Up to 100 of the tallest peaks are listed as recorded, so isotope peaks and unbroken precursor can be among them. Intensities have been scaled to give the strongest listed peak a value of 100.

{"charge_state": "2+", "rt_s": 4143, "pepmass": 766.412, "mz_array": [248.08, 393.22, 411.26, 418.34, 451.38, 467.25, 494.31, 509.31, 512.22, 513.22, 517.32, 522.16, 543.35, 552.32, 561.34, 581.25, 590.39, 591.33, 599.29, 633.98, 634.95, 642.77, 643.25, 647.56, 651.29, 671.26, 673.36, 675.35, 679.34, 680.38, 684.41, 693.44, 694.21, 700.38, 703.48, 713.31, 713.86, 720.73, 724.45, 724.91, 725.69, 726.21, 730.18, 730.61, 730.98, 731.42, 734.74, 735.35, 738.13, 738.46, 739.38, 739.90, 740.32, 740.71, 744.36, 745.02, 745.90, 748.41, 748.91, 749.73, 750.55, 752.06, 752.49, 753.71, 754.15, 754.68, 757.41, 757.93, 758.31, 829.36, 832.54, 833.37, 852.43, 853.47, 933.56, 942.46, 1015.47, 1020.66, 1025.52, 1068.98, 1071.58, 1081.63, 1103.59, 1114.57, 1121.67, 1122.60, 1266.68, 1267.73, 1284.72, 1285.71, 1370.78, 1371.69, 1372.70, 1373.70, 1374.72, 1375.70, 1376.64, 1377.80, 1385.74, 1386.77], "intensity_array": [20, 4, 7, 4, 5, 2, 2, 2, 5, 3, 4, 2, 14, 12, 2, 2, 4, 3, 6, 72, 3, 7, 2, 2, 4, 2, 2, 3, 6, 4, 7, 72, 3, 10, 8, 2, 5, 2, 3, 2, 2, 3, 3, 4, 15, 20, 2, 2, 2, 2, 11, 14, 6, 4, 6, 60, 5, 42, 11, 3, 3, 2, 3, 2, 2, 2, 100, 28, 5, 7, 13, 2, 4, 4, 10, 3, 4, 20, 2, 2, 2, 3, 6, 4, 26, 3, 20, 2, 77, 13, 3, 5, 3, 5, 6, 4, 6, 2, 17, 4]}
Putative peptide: [TMTpro]-IVSVETSTYTQ [confident]
Modifications: a TMTpro tag on the N-terminus | Calculated monoisotopic mass: 1530.8102 Da | Explained intensity: 41% | Backbone bonds with an ion: 9 of 10 | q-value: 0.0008 | From protein: Ig-like domain repeat protein (KY5_3740, A0A291QB17) | Species: Streptomyces formicae
Fragment assignments:
248.08: y2 +TQ
411.26: y3 +Y
512.22: y4 +T
599.29: y5 +S
700.38: y6 +T
829.36: y7 +E
1015.47: y9 +SV
1114.57: y10 +V
418.34: b1 +[TMTpro]-I
517.32: b2 +V
703.48: b4 +SV
832.54: b5 +E
933.56: b6 +T
1020.66: b7 +S
1121.67: b8 +T
1284.72: b9 +Y
1385.74: b10 +T
393.22: y3-H2O
494.31: y4-H2O
581.25: y5-H2O
1103.59: b8-H2O
1266.68: b9-H2O
757.41: precursor-H2O++
833.37: b5 isotope
1122.60: b8 isotope
1267.73: b9-H2O isotope
1285.71: b9 isotope
1386.77: b10 isotope

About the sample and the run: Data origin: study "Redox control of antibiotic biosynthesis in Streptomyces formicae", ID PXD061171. Sample organism: Streptomyces formicae. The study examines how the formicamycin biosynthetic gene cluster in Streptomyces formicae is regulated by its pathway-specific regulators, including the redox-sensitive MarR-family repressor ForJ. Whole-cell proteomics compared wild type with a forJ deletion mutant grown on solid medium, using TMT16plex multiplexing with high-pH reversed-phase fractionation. Protease: trypsin. Instrument: Orbitrap Eclipse, CID. MS2 resolution: low (0.5 m/z tolerance).